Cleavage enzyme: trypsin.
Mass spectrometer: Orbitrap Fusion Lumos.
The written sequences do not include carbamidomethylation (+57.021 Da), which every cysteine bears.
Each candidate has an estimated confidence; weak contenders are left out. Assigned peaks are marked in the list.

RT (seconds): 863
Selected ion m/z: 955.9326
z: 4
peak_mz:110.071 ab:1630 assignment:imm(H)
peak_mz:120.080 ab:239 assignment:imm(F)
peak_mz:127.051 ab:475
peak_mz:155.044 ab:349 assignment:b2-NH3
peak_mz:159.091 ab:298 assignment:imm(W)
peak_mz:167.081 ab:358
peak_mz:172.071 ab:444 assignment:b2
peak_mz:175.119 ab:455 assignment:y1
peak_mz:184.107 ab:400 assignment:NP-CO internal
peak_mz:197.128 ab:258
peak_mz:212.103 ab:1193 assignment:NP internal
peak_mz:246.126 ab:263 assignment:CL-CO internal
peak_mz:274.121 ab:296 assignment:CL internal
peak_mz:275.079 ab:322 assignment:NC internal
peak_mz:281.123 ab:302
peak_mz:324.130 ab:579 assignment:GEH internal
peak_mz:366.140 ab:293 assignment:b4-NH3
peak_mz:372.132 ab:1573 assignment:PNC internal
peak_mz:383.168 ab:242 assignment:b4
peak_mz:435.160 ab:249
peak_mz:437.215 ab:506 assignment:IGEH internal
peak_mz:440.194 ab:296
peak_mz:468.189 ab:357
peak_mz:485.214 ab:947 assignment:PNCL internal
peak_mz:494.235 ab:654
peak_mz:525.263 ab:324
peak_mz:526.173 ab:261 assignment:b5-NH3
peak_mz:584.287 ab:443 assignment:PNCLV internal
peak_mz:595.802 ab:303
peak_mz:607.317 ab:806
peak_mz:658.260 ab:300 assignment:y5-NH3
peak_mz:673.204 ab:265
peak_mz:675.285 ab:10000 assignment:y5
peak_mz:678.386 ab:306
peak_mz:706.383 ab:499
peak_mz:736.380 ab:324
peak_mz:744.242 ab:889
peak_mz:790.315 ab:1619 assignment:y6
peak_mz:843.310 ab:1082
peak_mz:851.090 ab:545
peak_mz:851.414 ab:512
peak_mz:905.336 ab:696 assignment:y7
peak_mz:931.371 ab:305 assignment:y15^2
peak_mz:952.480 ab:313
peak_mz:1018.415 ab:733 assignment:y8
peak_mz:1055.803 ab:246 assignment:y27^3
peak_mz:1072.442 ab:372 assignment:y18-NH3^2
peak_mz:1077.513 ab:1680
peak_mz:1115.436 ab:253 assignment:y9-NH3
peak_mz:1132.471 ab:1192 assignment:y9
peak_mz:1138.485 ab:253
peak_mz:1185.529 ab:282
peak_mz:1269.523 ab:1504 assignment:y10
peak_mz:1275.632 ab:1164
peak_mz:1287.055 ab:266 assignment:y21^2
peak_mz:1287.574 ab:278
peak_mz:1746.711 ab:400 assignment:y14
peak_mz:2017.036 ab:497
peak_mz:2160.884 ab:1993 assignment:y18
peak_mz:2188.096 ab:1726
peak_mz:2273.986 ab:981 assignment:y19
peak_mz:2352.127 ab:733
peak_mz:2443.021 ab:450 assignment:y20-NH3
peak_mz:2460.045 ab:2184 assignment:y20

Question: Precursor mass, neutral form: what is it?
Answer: 3819.701 Da, found by subtracting 1.00728 from the m/z and multiplying the difference by 4.

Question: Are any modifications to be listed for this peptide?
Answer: No.

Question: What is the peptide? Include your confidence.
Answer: GNPNCLVGIGEHIWLGEIDENSFHNIDDPNCER
Posterior probability: 0.99
Competing matches: none close

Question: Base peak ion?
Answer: The identity of the m/z 675.285 peak is y5: the last 5 residues (PNCER), charge 1+.

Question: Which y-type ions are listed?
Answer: y1, y5, y6, y7, y8, y9, y10, y14, y15, y18, y19, y20, y21 and y27.

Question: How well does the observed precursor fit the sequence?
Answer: Theoretical m/z = 955.9324, thus error = +0.2 ppm.

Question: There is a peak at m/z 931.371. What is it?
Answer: m/z 931.371, ion y15^2, the last 15 residues (DENSFHNIDDPNCER), charge 2+.